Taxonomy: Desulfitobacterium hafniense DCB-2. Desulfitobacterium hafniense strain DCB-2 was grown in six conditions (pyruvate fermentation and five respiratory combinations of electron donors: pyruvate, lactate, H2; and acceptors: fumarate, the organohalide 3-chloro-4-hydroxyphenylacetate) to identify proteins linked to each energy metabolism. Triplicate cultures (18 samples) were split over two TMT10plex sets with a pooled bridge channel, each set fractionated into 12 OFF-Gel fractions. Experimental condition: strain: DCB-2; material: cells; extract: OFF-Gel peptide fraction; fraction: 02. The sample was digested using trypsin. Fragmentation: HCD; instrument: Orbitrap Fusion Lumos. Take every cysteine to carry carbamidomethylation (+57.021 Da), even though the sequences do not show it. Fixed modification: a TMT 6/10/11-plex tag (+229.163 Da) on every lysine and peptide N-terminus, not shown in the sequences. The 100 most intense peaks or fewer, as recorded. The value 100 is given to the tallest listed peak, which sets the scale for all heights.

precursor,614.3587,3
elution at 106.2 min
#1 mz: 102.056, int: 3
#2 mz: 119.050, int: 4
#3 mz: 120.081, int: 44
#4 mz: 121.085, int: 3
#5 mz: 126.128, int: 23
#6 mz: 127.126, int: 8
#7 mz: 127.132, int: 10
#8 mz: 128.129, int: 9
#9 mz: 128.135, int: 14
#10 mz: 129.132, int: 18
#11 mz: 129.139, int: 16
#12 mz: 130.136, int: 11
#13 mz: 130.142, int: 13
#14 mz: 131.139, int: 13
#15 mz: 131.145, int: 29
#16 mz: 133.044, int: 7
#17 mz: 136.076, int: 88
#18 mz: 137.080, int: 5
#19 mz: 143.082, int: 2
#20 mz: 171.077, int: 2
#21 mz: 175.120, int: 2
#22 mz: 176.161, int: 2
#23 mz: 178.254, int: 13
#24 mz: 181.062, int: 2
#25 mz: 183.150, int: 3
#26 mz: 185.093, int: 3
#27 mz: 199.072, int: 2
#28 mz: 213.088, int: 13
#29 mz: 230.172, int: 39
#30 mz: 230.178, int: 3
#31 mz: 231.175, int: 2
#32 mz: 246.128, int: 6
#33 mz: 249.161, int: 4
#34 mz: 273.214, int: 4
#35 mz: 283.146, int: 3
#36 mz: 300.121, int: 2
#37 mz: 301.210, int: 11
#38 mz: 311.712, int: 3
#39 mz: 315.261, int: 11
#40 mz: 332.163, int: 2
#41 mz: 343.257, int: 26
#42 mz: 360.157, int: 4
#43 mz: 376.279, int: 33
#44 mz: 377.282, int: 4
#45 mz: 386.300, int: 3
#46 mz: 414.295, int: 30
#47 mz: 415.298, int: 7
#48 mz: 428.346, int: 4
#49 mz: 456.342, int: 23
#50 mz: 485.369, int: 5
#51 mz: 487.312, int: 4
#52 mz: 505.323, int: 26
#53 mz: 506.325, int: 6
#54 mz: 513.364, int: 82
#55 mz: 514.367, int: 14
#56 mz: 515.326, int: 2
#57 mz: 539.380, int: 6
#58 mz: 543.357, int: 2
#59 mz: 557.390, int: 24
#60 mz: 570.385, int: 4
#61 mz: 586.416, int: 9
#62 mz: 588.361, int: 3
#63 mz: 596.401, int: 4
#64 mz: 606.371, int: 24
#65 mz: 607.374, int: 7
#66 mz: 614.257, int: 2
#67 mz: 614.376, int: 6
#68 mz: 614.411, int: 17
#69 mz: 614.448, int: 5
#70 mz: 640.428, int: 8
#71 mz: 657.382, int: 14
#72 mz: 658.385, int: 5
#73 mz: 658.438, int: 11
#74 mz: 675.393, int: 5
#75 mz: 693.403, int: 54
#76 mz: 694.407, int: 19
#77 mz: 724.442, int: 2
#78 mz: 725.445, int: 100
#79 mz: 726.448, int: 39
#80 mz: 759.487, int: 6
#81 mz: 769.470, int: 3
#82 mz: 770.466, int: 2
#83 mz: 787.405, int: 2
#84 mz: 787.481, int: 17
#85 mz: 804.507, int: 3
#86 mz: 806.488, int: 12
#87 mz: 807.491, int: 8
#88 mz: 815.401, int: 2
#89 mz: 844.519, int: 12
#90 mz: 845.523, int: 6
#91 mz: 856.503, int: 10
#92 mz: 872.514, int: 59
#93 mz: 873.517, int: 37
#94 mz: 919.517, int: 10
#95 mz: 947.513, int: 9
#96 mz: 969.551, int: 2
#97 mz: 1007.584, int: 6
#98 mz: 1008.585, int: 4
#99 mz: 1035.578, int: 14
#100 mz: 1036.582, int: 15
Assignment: AIVPDFYLSTEK - 99%
Calculated mass: 1840.0388 Da | Explained intensity: 77% | Backbone bonds with an ion: 10 of 11 | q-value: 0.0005 | Protein match: Homoserine kinase (thrB, B8FU92) | Species: Desulfitobacterium hafniense | Specificity: one end was not made by the enzyme | Order taken from the database: P4-D5
Peak assignments:
ion	m/z
imm. E	102.06
imm. F	120.08
imm. F+i	121.09
tag reporter	126.13
tag reporter	127.13
tag reporter	127.13
tag reporter	128.13
tag reporter	128.14
tag reporter	129.13
tag reporter	129.14
tag reporter	130.14
tag reporter	130.14
tag reporter	131.14
tag reporter	131.15
imm. Y	136.08
imm. Y+i	137.08
int PD-CO	185.09
int PD	213.09
cleaved tag	230.17
cleaved tag+i	231.18
a1	273.21
b1	301.21
int PDF	360.16
y1	376.28
y1+i	377.28
a2	386.30
b2	414.30
b2+i	415.30
a3	485.37
y2-H2O	487.31
y2	505.32
y2+i	506.33
b3	513.36
b3+i	514.37
y3-H2O	588.36
y3	606.37
y3+i	607.37
y4-H2O	675.39
y4	693.40
y4+i	694.41
b5	725.45
b5+i	726.45
y5	806.49
y5+i	807.49
a6	844.52
a6+i	845.52
b6	872.51
b6+i	873.52
y6	969.55
a7	1007.58
a7+i	1008.59
b7	1035.58
b7+i	1036.58